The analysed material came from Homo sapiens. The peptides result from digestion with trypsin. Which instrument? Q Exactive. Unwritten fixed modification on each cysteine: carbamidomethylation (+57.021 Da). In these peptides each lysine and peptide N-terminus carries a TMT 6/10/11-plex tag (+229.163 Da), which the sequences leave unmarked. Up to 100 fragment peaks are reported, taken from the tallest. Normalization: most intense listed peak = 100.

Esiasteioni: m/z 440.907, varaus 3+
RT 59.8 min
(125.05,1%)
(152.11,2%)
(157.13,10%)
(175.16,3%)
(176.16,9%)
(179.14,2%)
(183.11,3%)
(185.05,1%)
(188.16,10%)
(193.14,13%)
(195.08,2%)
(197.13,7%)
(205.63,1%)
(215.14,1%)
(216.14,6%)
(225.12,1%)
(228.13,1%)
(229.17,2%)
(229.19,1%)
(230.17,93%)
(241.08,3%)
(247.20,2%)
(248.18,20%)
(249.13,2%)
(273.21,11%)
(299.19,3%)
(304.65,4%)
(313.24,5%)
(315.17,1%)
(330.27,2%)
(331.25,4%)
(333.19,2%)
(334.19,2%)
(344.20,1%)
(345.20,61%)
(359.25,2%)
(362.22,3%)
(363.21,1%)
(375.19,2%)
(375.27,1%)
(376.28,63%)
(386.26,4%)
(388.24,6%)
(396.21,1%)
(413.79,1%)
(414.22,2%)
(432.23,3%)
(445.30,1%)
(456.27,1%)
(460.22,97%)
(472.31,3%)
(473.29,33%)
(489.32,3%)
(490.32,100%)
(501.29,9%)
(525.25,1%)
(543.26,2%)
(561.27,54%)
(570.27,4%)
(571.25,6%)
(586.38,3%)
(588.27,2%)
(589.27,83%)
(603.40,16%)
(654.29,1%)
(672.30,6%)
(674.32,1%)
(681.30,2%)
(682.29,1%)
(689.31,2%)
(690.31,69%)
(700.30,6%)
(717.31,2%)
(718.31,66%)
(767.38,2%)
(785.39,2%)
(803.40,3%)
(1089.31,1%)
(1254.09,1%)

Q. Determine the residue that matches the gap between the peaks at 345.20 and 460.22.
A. That is a gap of 115.02, so it matches aspartate (D) (residue mass 115.03).

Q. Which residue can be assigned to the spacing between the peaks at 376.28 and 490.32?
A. With a residue mass of 114.04, asparagine (N) matches the gap of 114.04.

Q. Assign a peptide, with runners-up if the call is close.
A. N[Deamidated]DEELNK, probability 0.99

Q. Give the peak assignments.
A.
m/z 490.32: y2
m/z 460.22: b2
m/z 230.17: whole tag
m/z 589.27: b3
m/z 690.31: a4
m/z 718.31: b4
m/z 376.28: y1
m/z 345.20: b1
m/z 561.27: a3
m/z 473.29: y2-NH3
m/z 603.40: y3
m/z 700.30: b4-H2O
m/z 571.25: b3-H2O
m/z 586.38: y3-NH3
m/z 472.31: y2-H2O
m/z 432.23: a2
m/z 359.25: y1-NH3
m/z 228.13: internal LN